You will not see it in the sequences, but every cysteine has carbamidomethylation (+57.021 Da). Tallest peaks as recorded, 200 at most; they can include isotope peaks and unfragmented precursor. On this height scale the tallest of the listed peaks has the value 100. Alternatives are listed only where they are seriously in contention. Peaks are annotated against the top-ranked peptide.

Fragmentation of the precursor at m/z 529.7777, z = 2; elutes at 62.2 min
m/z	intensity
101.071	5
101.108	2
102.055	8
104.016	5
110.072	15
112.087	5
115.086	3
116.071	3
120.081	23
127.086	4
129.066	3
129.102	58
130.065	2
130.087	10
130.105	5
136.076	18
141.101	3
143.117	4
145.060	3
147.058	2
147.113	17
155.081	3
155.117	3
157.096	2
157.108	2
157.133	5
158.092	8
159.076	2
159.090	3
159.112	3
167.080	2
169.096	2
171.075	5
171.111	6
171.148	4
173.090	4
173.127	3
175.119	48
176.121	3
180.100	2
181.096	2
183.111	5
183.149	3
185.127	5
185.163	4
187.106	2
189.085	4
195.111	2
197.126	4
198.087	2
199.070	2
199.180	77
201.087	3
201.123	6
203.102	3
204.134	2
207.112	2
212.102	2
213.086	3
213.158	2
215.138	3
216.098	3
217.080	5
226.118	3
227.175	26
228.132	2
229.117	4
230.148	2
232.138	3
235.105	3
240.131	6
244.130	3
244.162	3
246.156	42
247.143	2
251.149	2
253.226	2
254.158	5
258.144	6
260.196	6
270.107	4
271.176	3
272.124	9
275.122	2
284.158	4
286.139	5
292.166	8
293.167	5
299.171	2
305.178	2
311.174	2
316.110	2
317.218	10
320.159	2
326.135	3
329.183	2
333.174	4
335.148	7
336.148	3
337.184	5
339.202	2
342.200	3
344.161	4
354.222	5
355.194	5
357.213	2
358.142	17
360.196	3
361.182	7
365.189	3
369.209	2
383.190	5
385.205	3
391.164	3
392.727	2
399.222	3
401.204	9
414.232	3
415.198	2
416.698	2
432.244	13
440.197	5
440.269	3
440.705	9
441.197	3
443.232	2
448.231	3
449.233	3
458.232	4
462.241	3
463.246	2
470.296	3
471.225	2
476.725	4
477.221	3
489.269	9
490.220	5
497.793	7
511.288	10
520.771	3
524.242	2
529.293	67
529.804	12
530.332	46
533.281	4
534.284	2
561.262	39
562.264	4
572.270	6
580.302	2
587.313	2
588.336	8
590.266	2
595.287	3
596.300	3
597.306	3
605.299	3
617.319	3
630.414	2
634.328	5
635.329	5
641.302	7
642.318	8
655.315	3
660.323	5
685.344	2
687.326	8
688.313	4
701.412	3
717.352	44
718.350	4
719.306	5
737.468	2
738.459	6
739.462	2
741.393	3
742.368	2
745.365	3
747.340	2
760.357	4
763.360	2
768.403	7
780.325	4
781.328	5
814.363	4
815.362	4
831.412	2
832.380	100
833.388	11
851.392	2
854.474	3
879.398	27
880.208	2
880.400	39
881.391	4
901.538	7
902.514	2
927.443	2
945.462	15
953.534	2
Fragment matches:
175.12 y1 +R
246.16 y2 +A
361.18 y3 +D
490.22 y4 +E
561.26 y5 +A
717.35 y7 +GV
832.38 y8 +D
416.70 y8²⁺
945.46 y9 +L
227.18 b2 +LL
342.20 b3 +D
399.22 b4 +G
157.11 y1-H2O
158.09 y1-NH3
642.32 y6-H2O
814.36 y8-H2O
199.18 a2
520.77 parent-H2O²⁺
129.10 int. GV-CO
143.12 int. VA-CO
157.10 int. GV
171.11 int. VA
173.09 int. AE-CO
201.09 int. AE
201.12 int. LD-CO
228.13 int. GVA
229.12 int. LD
272.12 int. DGV
286.14 int. LDG
385.21 int. LDGV
102.06 imm(E)
112.09 imm(R-NH3)
130.11 int. GV-CO iso1
176.12 y1 iso1
562.26 y5 iso1
718.35 y7 iso1
815.36 y8-H2O iso1
833.39 y8 iso1
Potential peptides: {"LLDGVAEDAR": 0.99}
Formula: C44H75N13O17
Precursor mass error: +0.4 ppm
Intensity explained: 41%
Neutral mass: 1057.541 Da
Order not fixed by the main ion series: none

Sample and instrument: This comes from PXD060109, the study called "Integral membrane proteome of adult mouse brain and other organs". The sample material stems from Mus musculus. Recorded for this sample: genotype: wild type; material: lung; extract: integral membrane fraction (carbonate-extracted); time: adult. The protein sample was treated with trypsin for digestion.